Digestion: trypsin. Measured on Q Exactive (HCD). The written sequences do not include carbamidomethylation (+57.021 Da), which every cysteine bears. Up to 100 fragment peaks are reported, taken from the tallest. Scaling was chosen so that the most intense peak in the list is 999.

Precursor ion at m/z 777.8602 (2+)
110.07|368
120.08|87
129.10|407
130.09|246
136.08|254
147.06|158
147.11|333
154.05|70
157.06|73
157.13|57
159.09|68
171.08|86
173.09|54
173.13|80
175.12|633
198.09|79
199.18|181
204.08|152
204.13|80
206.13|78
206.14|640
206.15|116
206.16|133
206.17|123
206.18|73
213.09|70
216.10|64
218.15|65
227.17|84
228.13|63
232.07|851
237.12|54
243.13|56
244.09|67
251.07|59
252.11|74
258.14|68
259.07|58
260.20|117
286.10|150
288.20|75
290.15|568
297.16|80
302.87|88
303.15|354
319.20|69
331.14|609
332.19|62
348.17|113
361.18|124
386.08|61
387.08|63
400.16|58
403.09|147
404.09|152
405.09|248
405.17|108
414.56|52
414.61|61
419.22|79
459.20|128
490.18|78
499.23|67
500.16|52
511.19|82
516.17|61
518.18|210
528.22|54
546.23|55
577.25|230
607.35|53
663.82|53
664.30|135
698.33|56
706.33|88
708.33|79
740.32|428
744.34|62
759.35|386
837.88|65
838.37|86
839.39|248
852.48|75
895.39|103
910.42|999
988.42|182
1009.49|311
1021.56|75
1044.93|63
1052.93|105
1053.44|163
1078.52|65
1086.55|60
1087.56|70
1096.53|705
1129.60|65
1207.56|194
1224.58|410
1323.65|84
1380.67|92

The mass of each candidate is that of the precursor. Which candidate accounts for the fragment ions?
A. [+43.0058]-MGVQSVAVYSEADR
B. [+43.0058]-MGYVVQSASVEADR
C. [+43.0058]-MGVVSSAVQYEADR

Answer: A

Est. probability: 85%
Explained peaks: {"910.42": "y8", "232.07": "b2", "1096.53": "y10", "175.12": "y1", "331.14": "b3", "290.15": "y2", "740.32": "y6", "1224.58": "y11", "303.15": "a3", "1009.49": "y9", "136.08": "immonium Y", "839.39": "y7", "577.25": "y5", "1207.56": "y11-NH3", "147.06": "a1", "204.08": "a2", "459.20": "b4", "361.18": "y3", "1380.67": "y13", "1323.65": "y12", "198.09": "QS-H2O internal", "258.14": "SVA internal", "1078.52": "y10-H2O", "216.10": "QS internal", "228.13": "VQ internal", "698.33": "b7-H2O", "546.23": "b5", "528.22": "b5-H2O"}